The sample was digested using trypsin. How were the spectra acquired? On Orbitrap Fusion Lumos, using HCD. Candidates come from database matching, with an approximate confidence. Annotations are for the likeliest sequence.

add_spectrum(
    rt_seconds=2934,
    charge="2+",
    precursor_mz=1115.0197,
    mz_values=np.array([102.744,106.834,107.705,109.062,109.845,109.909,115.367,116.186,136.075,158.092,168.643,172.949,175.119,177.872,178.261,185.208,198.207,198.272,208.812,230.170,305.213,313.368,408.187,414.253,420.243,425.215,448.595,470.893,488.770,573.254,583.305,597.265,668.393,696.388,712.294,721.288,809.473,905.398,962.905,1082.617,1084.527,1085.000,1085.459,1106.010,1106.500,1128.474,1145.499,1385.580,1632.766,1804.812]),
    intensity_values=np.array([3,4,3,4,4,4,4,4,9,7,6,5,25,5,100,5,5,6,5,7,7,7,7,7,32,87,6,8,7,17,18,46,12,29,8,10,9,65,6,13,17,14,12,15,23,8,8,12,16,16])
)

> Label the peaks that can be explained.
175.119 y1 +R, 425.215 y3 +SY, 597.265 y5 +GD, 712.294 y6 +D, 1145.499 y9 +YNR, 573.254 y9++, 905.398 y14++, 420.243 b1 +(tmtpro)-D, 583.305 b2 +Y, 696.388 b3 +L, 809.473 b4 +L, 1084.527 b6 +C(cam)D, 1632.766 b10, 1804.812 b12 +GD, 158.092 y1-NH3, 408.187 y3-NH3, 1128.474 y9-NH3, 668.393 a3, 1106.010 parent-H2O++, 1106.500 parent-NH3++, 136.075 immonium Y, 305.213 intact tag

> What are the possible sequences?
(tmtpro)-DYLLC(cam)DYNRDGDSYR
Certainty: 99%

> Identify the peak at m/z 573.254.
m/z 573.254 is assigned as y9++, that is, the last 9 residues (YNRDGDSYR), charge 2+.

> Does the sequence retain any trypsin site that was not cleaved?
1, C-terminal to R9.

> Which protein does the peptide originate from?
F-actin-capping protein subunit beta (Capzb, P47757), residues 58 to 72; number of other genes with the same peptide: 1.